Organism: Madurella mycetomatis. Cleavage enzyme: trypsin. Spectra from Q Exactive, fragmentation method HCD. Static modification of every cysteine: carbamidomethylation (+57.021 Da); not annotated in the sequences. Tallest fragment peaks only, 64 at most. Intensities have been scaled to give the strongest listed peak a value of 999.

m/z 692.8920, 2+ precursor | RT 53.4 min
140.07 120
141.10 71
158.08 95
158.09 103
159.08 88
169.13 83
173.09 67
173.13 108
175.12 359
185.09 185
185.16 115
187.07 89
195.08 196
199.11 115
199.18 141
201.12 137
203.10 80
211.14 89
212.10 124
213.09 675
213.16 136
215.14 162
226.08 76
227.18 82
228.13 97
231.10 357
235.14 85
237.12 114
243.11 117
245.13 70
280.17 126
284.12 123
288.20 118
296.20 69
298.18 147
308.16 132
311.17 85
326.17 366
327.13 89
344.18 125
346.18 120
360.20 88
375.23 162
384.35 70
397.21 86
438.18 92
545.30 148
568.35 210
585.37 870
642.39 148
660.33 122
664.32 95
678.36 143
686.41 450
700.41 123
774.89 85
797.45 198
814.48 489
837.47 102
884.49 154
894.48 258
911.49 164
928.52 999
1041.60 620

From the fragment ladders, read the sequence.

A precursor at m/z 692.8920 with charge 2+ means a neutral mass of 1383.769 Da.

Reading the y ions from the C-terminus, with water plus a proton (19.018) as the start:
y1 175.12: +156.10 = R
y2 288.20: +113.08 = L/I
y3 375.23: +87.03 = S
y5 585.37: +210.14 = a gap (could be L/I + P, in either order)
y6 686.41: +101.04 = T
y7 814.48: +128.07 = Q
y8 928.52: +114.04 = N
y9 1041.60: +113.08 = L/I
Mass difference, last y ion to MH+: 343.18 = a stretch that the mass alone does not identify

We read the b series from the N-terminus, starting from a proton (1.007):
b2 231.10: +230.09 = a gap (could be E + T, or M + V, in either order)
b3 344.18: +113.08 = L/I

So far the sequence reads [230.09]LLNQT[210.14]SLR, with masses in place of the unread parts. Any L could be I.

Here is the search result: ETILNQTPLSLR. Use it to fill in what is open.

Gap 230.09 -> ET (230.090)
Gap 210.14 -> PL (210.137)
The peptide's calculated mass is 1383.772 Da.

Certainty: near certain, 99%
Interpreted peaks:
* 175.12 = y1+
* 288.20 = y2+
* 375.23 = y3+
* 585.37 = y5+
* 686.41 = y6+
* 814.48 = y7+
* 928.52 = y8+
* 1041.60 = y9+
* 231.10 = b2+
* 344.18 = b3+
* 158.09 = y1-NH3+
* 568.35 = y5-NH3+
* 797.45 = y7-NH3+
* 911.49 = y8-NH3+
* 213.09 = b2-H2O+
* 326.17 = b3-H2O+
* 203.10 = a2+
* 173.13 = int. LS-CO
* 199.11 = int. TP
* 199.18 = int. IL-CO
* 201.12 = int. LS
* 211.14 = int. PL
* 215.14 = int. TI
* 227.18 = int. IL
* 228.13 = int. LN
* 243.11 = int. NQ
* 280.17 = int. PLS-H2O
* 298.18 = int. PLS